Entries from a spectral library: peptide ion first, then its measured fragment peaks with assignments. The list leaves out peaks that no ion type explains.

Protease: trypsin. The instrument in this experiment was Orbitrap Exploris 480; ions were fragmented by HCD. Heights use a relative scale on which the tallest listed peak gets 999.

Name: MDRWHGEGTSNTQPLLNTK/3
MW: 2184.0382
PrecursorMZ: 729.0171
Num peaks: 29
101.071 105 imm. Q
129.102 253 y1-18
147.113 198 y1
244.093 109 int(GEG)
248.160 106 y2
343.216 86 y6^2+
362.203 160 y3
392.171 91 b6^2+
456.691 176 b7^2+
475.288 134 y4
485.202 134 b8^2+
526.724 116 b9-18^2+
535.727 90 b9^2+
570.234 98 b10-18^2+
579.243 89 b10^2+
627.256 120 b11-18^2+
636.263 198 b11^2+
677.784 213 b12-18^2+
685.424 999 y6
686.786 210 b12^2+
723.016 190 parent-18^3+
723.349 365 parent-17^3+
726.312 217 b5
741.813 138 b13-18^2+
742.311 169 b13-17^2+
750.817 327 b13^2+
796.460 131 y7-17
914.536 103 y8
1115.612 76 y10
Chance of being right: 0.99

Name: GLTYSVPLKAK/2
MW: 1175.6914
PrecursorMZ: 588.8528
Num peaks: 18
129.102 673 y1-18
136.076 268 imm. Y
143.118 747 a2
147.113 375 y1
171.113 475 b2
201.123 479 y2-17
254.151 321 b3-18
272.161 371 b3
339.240 288 int(PLK)
435.219 243 b4
494.793 233 y9-18^2+
503.802 266 y9^2+
556.383 999 y5
655.447 230 y6
742.484 959 y7
813.441 368 b8-18
905.549 524 y8
1006.590 357 y9
Chance of being right: 0.99